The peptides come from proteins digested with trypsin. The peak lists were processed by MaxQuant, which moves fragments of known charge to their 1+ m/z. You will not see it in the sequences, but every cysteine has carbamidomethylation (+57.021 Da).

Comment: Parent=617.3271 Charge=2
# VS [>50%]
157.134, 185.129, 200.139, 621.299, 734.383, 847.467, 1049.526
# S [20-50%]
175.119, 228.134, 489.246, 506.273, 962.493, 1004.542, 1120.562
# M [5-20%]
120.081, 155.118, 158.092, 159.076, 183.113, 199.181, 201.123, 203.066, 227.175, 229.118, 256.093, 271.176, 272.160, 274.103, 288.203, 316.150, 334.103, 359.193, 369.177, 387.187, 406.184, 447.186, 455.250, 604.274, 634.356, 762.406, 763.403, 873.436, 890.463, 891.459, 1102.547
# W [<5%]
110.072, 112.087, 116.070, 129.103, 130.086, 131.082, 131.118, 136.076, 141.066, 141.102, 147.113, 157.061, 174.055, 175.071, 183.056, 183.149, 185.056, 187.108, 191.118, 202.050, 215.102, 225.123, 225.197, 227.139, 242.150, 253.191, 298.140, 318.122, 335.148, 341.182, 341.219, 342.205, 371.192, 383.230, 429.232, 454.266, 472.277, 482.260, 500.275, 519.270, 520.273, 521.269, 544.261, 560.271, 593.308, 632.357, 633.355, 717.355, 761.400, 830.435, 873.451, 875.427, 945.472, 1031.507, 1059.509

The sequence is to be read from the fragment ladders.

A precursor at m/z 617.3271 with charge 2+ means a neutral mass of 1232.640 Da.

Reading the y ions from the C-terminus, with water plus a proton (19.018) as the start:
y1 175.119: +156.101 = R
y2 288.203: +113.084 = L/I
y(n) 506.273: +218.070 = tentatively A + M(+15.99), or M + S, order unknown
y(n) 621.299: +115.026 = D
y(n) 734.383: +113.084 = L/I
y(n) 847.467: +113.084 = L/I
y(n) 962.493: +115.026 = D
y(n) 1049.526: +87.033 = S
y(n) 1120.562: +71.036 = A
From the final y ion to the whole peptide (MH+): 113.08 = L/I

b series, N-terminal residue first, counted from a proton (1.007):
b2 185.129: +184.122 = tentatively A + L/I, order unknown
b3 272.160: +87.031 = S
b4 387.187: +115.027 = D
b5 500.275: +113.088 = L/I

From these steps alone: LASDLLD[gap 218.070]LR. I and L are not distinguished.

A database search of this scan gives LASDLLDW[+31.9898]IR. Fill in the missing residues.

W[+31.9898] accounts for the 218.070 gap (calc. 218.069).
Total: 1232.640 Da calculated, 1232.640 Da from the precursor.

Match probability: 90%
Identified fragments: {"1049.53": "y(8)+", "157.13": "a(2)+", "734.38": "y(5)+", "621.30": "y(4)+", "185.13": "b(2)+", "847.47": "y(6)+", "489.25": "y(3)-NH3+", "506.27": "y(3)+", "175.12": "y(1)+", "1120.56": "y(9)+", "962.49": "y(7)+", "316.15": "internal-SDL", "387.19": "b(4)+", "274.10": "internal-ASD", "447.19": "internal-LDW[+31.9898]", "288.20": "y(2)+", "199.18": "internal-LL-CO", "369.18": "b(4)-H2O+", "203.07": "internal-SD", "256.09": "internal-ASD-H2O", "334.10": "internal-DW[+31.9898]", "201.12": "internal-DL-CO", "227.18": "internal-LL", "229.12": "internal-DL", "158.09": "y(1)-NH3+", "359.19": "a(4)+", "272.16": "b(3)+", "159.08": "internal-AS", "1102.55": "y(9)-H2O+", "271.18": "y(2)-NH3+", "604.27": "y(4)-NH3+", "472.28": "a(5)+", "1031.51": "y(8)-H2O+", "298.14": "internal-SDL-H2O", "175.07": "internal-SD-CO", "342.21": "internal-DLL", "500.28": "b(5)+", "429.23": "internal-SDLL", "717.36": "y(5)-NH3+", "560.27": "internal-LLDW[+31.9898]", "131.08": "internal-AS-CO", "482.26": "b(5)-H2O+", "945.47": "y(7)-NH3+", "185.06": "internal-SD-H2O", "112.09": "imm R-NH3", "141.07": "internal-AS-H2O", "830.44": "y(6)-NH3+"}